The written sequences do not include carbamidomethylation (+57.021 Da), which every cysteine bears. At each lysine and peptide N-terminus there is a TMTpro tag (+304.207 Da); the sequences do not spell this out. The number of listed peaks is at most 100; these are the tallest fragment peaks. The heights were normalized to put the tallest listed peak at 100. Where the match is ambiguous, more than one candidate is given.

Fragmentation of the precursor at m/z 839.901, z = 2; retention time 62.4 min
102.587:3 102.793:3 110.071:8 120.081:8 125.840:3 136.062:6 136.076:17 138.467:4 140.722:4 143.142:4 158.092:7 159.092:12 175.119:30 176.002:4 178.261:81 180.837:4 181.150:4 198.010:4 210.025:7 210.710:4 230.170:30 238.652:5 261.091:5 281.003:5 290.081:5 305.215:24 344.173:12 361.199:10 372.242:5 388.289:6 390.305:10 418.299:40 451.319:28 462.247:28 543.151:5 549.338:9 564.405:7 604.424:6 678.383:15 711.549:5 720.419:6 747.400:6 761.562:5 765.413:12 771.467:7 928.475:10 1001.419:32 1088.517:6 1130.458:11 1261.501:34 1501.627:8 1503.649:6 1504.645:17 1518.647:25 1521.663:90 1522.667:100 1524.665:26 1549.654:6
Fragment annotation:
y1 +R	175.119
y2 +W	361.199
y3 +T	462.247
y7	1001.419
y8 +E	1130.458
y9 +M	1261.501
b1 +L	418.299
b2 +M	549.338
b3 +E	678.383
b4 +S	765.413
b5 +Y	928.475
b6 +C	1088.517
y1-NH3	158.092
y2-NH3	344.173
b4-H2O	747.400
a1	390.305
imm. Y	136.076
imm. W	159.092
intact tag	305.215
Peptide candidates:
- LMESYCETWR, 99%
Elemental formula: C67[13C]7H112N16[15N]2O22S2; Monoisotopic mass: 1677.7816 Da; Explained intensity: 37%; From protein: Collagen alpha-1(XVIII) chain (Col18a1, P39061); Taxon: Mus musculus; Order not shown by the fragments: none

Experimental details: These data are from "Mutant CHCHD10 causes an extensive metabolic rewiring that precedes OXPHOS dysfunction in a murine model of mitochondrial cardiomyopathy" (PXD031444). The biological source of the sample is Mus musculus. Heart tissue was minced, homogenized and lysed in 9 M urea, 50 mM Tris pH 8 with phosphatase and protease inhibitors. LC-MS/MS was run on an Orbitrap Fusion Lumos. Sample conditions: material: heart. Digestion of the proteins employed trypsin. Acquisition: HCD on Orbitrap Fusion Lumos.